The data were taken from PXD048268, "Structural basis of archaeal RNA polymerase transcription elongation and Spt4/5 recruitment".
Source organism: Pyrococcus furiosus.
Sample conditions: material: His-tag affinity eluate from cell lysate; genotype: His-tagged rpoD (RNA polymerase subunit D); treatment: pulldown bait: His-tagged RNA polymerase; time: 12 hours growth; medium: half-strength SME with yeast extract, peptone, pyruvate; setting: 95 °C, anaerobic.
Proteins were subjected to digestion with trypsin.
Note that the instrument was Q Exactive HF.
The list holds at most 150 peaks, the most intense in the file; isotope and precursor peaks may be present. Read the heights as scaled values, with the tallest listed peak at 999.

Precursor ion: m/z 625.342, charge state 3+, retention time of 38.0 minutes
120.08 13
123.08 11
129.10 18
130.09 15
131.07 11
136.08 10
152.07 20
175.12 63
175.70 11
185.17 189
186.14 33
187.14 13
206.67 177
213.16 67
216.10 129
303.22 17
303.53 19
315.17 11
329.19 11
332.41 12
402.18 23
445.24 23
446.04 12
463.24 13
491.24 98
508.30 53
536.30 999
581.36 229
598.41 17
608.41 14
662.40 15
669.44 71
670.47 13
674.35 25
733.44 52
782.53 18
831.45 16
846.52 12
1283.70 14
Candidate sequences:
1. VLTNVDEEQLAM[+15.9949]LVKR (90%)
Modified residues: oxidation on M12; Protein's organism: Pyrococcus furiosus; Precursor neutral mass: 1873.004 Da; Stretches of unproven order: V1-L2, T3-V5, D6-Q9, M12-V14
Annotation: y1 (175.12) | a2 (185.17) | b2 (213.16) | y2 (303.22) | y5-CH4SO (598.41) | y5 (662.40) | y6-CH4SO (669.44) | y11++ (674.35) | y6 (733.44) | y7-CH4SO (782.53) | y7 (846.52) | y11-CH4SO (1283.70)